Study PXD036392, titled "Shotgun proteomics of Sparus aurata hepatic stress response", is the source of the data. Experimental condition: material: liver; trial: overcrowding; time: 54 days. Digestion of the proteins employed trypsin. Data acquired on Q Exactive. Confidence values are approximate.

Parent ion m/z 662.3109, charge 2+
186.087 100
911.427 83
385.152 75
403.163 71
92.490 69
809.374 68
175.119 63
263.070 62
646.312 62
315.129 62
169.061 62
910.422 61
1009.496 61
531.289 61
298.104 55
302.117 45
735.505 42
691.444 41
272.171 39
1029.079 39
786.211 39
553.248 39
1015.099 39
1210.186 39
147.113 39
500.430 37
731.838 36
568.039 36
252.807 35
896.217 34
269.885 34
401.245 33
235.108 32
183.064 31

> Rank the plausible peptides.
GQEVTYDLQDR (confidence 0.99)

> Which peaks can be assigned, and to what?
ion	m/z
b_2	186.087
y_6	809.374
y_1	175.119
y_5	646.312
b_3	315.129
b_2-NH3	169.061
y_7	910.422
y_8	1009.496
y_4	531.289
b_3-NH3	298.104

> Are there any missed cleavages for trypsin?
None were missed.

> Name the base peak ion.
m/z: 186.087 | Ion: b_2 | Description: the first 2 residues (GQ), charge 1+

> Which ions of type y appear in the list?
y1, y4, y5, y6, y7 and y8.

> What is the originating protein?
Serine hydroxymethyltransferase (SHMT2, A0A671VP96), residues 350 to 360.